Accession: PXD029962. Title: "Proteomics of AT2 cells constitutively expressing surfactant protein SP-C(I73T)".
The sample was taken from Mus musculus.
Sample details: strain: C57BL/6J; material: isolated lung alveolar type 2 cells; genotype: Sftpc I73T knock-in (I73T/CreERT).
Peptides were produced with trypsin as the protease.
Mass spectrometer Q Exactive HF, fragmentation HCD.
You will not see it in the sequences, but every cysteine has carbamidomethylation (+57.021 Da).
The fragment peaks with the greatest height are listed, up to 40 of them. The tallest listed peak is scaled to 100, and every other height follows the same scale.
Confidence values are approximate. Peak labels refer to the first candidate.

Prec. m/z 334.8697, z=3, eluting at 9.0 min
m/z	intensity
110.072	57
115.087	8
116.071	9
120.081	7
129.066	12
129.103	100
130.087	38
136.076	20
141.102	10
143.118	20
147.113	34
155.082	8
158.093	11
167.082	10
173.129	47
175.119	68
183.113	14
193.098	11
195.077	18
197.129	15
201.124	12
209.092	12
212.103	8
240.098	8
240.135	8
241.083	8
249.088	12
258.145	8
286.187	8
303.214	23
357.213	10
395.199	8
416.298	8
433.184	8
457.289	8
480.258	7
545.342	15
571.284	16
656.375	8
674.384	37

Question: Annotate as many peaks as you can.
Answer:
mz,ion
175.119,y1 +R
303.214,y2 +K
416.298,y3 +I
545.342,y4 +E
674.384,y5 +E
158.093,y1-NH3
286.187,y2-NH3
656.375,y5-H2O

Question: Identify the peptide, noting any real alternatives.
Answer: KTVEEIKR
Probability: 99%

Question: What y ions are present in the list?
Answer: y1, y2, y3, y4 and y5.

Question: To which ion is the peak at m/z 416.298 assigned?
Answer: m/z 416.298 is identified as y3, representing the last 3 residues (IKR), charge 1+.